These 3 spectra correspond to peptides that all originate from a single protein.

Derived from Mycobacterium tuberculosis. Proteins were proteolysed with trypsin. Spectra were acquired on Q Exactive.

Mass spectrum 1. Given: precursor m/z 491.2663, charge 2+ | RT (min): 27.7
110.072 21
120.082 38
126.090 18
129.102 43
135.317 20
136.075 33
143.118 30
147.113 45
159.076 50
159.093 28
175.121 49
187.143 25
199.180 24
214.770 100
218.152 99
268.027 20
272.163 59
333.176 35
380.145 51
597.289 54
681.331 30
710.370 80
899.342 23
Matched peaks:
ion	m/z
y1 +K	147.11
y2 +A	218.15
y3 +D	333.18
y5 +TY	597.29
y6 +I	710.37
b2 +TG	159.08
b3 +L	272.16
y1-H2O	129.10
internal-TYD	380.15
immonium Y	136.08
Candidates, best first: {"TGLITYDAK": "firm"}

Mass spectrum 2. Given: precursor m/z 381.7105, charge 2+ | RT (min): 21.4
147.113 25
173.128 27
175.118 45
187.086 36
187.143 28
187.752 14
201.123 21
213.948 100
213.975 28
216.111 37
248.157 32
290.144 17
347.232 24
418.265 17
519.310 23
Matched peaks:
ion	m/z
y1 +K	147.11
y2 +T	248.16
y3 +V	347.23
y4 +A	418.27
y5 +T	519.31
y4-NH3++	201.12
a2	216.11
Candidates, best first: {"GWTAVTK": "firm"}

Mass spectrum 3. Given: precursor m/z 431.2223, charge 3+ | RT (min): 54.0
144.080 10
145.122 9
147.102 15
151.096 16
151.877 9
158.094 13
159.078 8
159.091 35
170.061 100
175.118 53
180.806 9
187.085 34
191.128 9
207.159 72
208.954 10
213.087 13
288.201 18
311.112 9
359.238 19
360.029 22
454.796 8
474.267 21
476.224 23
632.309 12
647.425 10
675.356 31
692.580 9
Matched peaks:
ion	m/z
y1 +R	175.12
y2 +L	288.20
y3 +A	359.24
y4 +D	474.27
b4	476.22
b6 +VG	632.31
y1-NH3	158.09
immonium W	159.09
Candidates, best first: {"GRFDVGWDALR": "firm"}

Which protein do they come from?
Arylsulfatase AtsD (atsD, A0A2I7W4C5).

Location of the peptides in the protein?
TGLITYDAK (16-24), GRFDVGWDALR (258-268), GWTAVTK (509-515).

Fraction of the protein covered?
27 of 787 residues, which is 3%.